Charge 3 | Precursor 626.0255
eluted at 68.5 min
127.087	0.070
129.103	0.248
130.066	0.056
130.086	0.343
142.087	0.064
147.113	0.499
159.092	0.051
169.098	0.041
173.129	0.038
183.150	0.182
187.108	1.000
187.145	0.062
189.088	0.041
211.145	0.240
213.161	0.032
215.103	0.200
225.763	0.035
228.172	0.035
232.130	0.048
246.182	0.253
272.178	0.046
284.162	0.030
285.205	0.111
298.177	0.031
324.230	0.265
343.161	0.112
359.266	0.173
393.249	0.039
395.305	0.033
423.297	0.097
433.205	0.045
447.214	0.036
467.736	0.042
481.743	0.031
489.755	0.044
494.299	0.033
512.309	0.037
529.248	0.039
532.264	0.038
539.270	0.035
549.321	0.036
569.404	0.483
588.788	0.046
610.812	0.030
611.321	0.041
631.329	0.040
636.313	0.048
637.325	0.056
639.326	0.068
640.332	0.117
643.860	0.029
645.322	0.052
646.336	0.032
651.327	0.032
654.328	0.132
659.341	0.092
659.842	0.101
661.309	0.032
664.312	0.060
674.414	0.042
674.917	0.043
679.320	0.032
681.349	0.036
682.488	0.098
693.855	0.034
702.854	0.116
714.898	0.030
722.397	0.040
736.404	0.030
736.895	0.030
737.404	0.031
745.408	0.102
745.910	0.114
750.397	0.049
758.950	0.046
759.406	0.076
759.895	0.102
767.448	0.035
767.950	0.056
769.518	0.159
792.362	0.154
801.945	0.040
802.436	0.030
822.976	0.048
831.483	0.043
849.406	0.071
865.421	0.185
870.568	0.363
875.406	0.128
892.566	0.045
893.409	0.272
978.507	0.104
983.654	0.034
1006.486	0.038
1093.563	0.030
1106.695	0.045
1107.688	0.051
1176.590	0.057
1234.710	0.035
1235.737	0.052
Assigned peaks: -
Shortlist: unassigned
Neutral mass: 1875.055 Da

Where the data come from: The proteins underwent trypsin digestion. The data were collected using HCD fragmentation.